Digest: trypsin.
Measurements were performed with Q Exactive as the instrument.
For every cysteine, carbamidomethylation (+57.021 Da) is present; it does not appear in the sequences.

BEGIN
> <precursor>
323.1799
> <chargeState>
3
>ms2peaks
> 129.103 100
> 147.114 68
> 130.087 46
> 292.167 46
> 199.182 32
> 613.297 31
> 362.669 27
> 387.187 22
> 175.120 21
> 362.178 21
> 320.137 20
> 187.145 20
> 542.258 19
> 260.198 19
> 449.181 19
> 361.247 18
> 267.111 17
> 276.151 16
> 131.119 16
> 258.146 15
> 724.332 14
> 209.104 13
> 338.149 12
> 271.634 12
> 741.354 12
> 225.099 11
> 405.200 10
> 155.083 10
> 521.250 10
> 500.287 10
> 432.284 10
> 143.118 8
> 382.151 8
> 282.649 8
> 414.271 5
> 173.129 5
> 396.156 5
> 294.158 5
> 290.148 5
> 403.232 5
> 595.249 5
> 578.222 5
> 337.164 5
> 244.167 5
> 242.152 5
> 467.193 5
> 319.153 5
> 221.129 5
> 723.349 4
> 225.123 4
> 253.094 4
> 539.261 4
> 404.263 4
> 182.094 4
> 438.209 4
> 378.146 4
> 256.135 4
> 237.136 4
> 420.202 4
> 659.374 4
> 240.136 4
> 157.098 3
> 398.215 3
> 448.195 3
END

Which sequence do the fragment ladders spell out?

Converting the precursor at m/z 323.1799 (3+) to neutral mass gives 966.518 Da.

y series read C-terminus first; origin at water plus a proton (19.018):
y1 147.114: +128.096 = K
y2 276.151: +129.037 = E
y3 405.200: +129.049 = E
y4 542.258: +137.058 = H
y5 613.297: +71.039 = A
y6 741.354: +128.057 = Q
MH+ - last y ion: 226.17 = possibly L/I + L/I

What the steps support is <gap 226.17>QAHEEK; they leave the rest open.

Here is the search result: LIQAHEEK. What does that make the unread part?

LI accounts for the 226.17 gap (calc. 226.168).
The peptide's calculated mass is 966.513 Da.

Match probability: 99%
Interpreted peaks:
* 129.103 = y1-H2O
* 130.087 = y1-NH3
* 147.114 = y1
* 199.182 = a2
* 209.104 = int(AH)
* 242.152 = int(IQ)
* 258.146 = y2-H2O
* 267.111 = int(HE)
* 271.634 = y4 2+
* 276.151 = y2
* 320.137 = int(AHE-H2O)
* 337.164 = int(QAH)
* 338.149 = int(AHE)
* 362.178 = y6-H2O 2+
* 362.669 = y6-NH3 2+
* 387.187 = y3-H2O
* 396.156 = int(HEE)
* 405.200 = y3
* 467.193 = int(AHEE)
* 542.258 = y4
* 613.297 = y5
* 723.349 = y6-H2O
* 724.332 = y6-NH3
* 741.354 = y6